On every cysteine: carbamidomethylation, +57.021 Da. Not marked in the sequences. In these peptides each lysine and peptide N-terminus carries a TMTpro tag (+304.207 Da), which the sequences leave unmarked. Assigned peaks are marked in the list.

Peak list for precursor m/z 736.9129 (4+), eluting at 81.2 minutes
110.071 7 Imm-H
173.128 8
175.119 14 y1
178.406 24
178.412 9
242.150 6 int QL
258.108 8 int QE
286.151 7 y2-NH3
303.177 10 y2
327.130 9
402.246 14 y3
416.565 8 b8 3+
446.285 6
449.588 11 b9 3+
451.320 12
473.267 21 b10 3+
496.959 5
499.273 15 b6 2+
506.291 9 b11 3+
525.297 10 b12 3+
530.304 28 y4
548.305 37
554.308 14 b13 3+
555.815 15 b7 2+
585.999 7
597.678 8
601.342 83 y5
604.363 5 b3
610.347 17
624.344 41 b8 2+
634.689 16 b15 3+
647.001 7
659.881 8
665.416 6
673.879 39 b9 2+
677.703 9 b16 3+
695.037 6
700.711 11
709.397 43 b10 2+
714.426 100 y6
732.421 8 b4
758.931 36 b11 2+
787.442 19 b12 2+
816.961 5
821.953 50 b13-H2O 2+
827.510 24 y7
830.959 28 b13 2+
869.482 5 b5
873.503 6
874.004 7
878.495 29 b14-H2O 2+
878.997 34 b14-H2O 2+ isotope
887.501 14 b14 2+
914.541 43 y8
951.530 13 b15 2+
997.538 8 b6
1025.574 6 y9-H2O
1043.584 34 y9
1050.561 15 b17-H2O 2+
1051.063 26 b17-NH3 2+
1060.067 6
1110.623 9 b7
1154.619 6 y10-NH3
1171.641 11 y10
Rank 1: AEVQHQLHVAVGSLQESILAQVQR - confident, 99%
Monoisotopic mass: 2943.6215 Da
Mass error: +0.3 ppm
Matched intensity: 82%
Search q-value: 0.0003
Protein: Enhancer of mRNA-decapping protein 4 (EDC4, Q6P2E9)
Position in protein: 1198-1221
Protein's organism: Homo sapiens
Neutral mass: 2943.622 Da
Stretches of unproven order: A1-V3

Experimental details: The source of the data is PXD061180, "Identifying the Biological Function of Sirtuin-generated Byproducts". Sample species: Homo sapiens. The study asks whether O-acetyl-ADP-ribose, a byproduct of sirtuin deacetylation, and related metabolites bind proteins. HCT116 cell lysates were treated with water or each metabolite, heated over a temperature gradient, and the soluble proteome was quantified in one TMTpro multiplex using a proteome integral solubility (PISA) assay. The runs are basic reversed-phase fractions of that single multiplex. Sample conditions: strain: HCT116; material: cell lysate; extract: soluble fraction after 48-58 °C heat gradient; multiplexed treatments: water control, O-acetyl-ADP-ribose, ADP-ribose, nicotinamide, NAD, AMP (1 mM each). The proteins were cleaved with trypsin. Spectra were acquired by HCD fragmentation; the instrument was Orbitrap Fusion Lumos.